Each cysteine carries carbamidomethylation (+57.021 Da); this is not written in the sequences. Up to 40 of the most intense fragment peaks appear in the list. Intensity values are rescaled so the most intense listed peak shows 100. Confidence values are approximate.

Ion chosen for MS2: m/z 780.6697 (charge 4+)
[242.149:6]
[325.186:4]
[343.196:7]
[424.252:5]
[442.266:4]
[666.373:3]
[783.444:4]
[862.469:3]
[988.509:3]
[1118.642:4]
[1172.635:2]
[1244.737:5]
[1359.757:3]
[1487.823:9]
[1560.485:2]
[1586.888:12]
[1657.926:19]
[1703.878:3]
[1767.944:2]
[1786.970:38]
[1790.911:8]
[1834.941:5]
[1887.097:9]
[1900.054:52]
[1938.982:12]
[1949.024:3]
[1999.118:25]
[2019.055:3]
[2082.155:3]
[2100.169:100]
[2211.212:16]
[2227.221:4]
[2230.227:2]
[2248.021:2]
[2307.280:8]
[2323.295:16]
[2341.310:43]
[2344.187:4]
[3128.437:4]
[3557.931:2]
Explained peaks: 1834.941 (y16), 1118.642 (y9), 2019.055 (y18), 988.509 (b9), 1172.635 (b11)
ID: CNLLLSSISIALGNTGCQVPLFVQIHHK
Est. probability: 60%
Alternative assignments: something unlisted (40%)
Observed mass: 3118.650 Da

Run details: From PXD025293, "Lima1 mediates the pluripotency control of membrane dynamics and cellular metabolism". Sample source (organism): Mus musculus. Sample details: treatment: proximity-dependent biotinylation of Lima1 interactors; extract: anti-biotin antibody enrichment of biotinylated peptides. The protease used was trypsin. The mass spectrometer was timsTOF Pro. Where isotope peaks gave a fragment's charge, it was converted to its singly charged m/z.